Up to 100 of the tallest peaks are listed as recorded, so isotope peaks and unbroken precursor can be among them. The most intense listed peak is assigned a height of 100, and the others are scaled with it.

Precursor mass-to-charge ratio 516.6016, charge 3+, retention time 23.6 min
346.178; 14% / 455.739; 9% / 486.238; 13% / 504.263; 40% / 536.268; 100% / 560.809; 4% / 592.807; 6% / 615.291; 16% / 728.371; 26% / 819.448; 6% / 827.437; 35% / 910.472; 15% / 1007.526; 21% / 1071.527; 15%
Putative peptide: YSLIPM[+15.9949]VIEHSSR
Match confidence: 90%
Other contenders: YSLIP[+15.9949]MVIEHSSR (10%)
Formula: C68H110N18O21S
Explained intensity: 83%
Cleavages seen: 6 of 12
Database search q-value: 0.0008
Order not fixed by the main ion series: Y1-L3, P5-M6, H10-R13
Peak labels under the best match:
536.268 → y9^2
827.437 → y7
728.371 → y6
1007.526 → y9-CH4SO
615.291 → y5
1071.527 → y9
910.472 → y8-CH4SO
346.178 → b3-H2O
486.238 → y4
592.807 → y10^2
560.809 → y10-CH4SO^2

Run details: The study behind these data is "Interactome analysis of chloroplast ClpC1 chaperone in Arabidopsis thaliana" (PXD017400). Taxon: Arabidopsis thaliana. Experimental condition: material: rosette leaf, StrepTactin affinity eluate. Digestion enzyme: trypsin. Instrument used: Q Exactive.